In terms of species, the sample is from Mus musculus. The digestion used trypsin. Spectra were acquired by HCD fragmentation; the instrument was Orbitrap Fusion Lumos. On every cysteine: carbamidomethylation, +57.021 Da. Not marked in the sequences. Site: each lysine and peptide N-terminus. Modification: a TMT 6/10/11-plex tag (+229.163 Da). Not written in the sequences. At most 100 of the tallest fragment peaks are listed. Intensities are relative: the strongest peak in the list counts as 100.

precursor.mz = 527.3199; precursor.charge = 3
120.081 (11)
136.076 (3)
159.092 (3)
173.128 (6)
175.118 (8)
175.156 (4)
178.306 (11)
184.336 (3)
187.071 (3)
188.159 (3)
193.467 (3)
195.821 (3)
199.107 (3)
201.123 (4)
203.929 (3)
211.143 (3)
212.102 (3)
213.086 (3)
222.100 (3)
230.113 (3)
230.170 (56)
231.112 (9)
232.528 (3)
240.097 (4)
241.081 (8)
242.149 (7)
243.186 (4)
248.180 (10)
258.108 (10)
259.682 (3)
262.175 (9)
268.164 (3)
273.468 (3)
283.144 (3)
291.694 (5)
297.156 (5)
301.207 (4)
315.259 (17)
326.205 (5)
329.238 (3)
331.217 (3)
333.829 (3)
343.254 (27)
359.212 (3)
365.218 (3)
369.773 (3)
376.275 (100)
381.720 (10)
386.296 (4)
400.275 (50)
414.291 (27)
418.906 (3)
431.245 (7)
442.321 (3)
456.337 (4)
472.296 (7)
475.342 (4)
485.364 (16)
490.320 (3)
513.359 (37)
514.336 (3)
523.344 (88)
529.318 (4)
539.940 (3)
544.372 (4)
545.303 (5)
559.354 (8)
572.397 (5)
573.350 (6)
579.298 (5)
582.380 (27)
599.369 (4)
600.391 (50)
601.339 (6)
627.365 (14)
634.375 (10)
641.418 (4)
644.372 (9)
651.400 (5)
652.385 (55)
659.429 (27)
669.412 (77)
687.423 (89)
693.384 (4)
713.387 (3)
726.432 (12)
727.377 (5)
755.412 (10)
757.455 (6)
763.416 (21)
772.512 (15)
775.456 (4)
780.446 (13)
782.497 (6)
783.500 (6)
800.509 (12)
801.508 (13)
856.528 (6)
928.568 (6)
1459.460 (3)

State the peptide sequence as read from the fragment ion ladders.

Precursor: m/z 527.3199; charge: 3+; neutral mass: 1578.938 Da.

y series (read from the C-terminus; start 19.018, water plus a proton):
y1 376.275: +357.257 = K(+229.16)
y2 523.344: +147.069 = F
y3 652.385: +129.041 = E
y4 780.446: +128.061 = Q
Step from the last y ion to MH+: 799.50 = residues not identified by this step

b ions, from the N-terminus, starting at a proton (1.007):
b1 343.254: +342.247 = L/I with the terminal +229.16
b2 400.275: +57.021 = G
b3 513.359: +113.084 = L/I
b4 600.391: +87.032 = S
b5 687.423: +87.032 = S
b6 800.509: +113.086 = L/I
b7 928.568: +128.059 = Q
Last b ion to whole peptide (MH+, less water): 633.37 = residues not identified by this step

The assignment is LGISSLQEFK, and calculation gives its mass as 1578.939 Da. The ladders do not distinguish L from I.

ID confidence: 99%
What each peak is:
ion	m/z
imm F	120.081
internal IS-CO	173.128
internal IS	201.123
internal QE-CO	230.113
tag ion	230.170
internal QE-H2O	240.097
internal LQ	242.149
internal QE	258.108
y(2)^2	262.175
a(1)	315.259
b(1)	343.254
y(1)	376.275
y(4)-H2O^2	381.720
b(2)	400.275
a(3)	485.364
b(3)	513.359
y(2)	523.344
a(4)	572.397
b(4)-H2O	582.380
b(4)	600.391
y(3)-H2O	634.375
y(3)	652.385
a(5)	659.429
b(5)-H2O	669.412
b(5)	687.423
y(4)-NH3	763.416
a(6)	772.512
y(4)	780.446
b(6)-H2O	782.497
b(6)	800.509
b(7)	928.568